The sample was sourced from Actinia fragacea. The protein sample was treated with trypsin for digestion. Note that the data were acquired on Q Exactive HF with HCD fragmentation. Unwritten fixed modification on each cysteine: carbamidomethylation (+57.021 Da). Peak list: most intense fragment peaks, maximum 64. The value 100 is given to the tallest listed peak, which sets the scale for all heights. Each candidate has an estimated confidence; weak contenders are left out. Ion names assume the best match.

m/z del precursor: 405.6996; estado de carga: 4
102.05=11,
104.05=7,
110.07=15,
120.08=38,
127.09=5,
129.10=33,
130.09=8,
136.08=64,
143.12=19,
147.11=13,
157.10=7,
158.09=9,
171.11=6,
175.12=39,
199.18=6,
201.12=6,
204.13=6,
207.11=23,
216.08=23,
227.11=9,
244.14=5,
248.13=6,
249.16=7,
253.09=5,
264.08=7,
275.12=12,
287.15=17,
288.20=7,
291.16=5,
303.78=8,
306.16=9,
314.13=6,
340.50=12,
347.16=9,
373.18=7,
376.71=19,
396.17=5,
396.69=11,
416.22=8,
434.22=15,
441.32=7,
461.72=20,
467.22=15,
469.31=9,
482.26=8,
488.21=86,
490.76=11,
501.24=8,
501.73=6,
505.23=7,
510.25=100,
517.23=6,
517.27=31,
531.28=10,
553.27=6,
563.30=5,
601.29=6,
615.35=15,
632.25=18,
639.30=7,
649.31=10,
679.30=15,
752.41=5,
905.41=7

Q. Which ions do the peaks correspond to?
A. 102.05 Imm-E | 136.08 Imm-Y | 158.09 y1-NH3 | 175.12 y1 | 227.11 b2-NH3 | 244.14 b2 | 340.50 y8³⁺ | 373.18 b3 | 461.72 y7²⁺ | 467.22 y3 | 488.21 b4 | 501.24 y8-H2O²⁺ | 501.73 y8-NH3²⁺ | 510.25 y8²⁺ | 553.27 int(PSRPD) | 601.29 b5 | 679.30 y5 | 905.41 y7-NH3

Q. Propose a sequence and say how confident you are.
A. SREDIPSRPDYER - secure, 99%

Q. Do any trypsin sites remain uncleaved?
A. Count: 1. Location: after R2.

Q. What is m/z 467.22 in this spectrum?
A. m/z 467.22: y3, the last 3 residues (YER), charge 1+.

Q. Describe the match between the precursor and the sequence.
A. Error -0.4 ppm vs. calculated m/z 405.6998.

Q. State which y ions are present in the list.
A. y1, y3, y5, y7 and y8.